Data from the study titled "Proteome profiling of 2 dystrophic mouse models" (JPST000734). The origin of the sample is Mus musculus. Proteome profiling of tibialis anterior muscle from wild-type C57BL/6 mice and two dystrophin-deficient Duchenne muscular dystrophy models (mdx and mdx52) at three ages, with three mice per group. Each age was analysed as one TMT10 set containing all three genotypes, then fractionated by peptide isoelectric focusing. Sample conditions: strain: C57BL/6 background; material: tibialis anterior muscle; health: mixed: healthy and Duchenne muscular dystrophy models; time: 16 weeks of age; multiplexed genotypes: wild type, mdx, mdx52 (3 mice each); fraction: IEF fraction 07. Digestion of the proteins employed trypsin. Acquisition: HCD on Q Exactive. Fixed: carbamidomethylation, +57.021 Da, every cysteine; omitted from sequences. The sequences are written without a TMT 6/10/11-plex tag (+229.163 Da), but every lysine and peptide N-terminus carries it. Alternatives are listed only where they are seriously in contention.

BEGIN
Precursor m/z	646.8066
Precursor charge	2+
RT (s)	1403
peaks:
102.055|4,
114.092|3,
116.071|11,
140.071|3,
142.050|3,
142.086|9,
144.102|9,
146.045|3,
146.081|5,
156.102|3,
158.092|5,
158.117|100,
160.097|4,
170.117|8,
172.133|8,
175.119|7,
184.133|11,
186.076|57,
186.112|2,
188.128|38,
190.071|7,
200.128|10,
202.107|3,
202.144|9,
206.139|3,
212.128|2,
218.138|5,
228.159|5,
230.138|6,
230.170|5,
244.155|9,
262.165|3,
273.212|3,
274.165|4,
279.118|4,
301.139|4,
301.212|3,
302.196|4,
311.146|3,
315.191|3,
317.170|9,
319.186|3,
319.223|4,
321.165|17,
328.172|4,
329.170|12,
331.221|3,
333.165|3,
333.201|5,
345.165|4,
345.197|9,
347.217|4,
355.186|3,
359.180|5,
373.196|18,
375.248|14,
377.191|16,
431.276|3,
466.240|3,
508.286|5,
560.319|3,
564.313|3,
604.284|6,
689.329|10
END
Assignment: DQTDFEH[+15.9949]R
Confidence in the match: 35%
Alternatives: something unlisted, probability 65%
Observed mass: 1291.599 Da
Assigned peaks:
y1	175.12
y2	328.17
y4	604.28
b1	345.20
b4	689.33
y1-17	158.09
y2-17	311.15
imm(E)	102.06
intact tag	230.17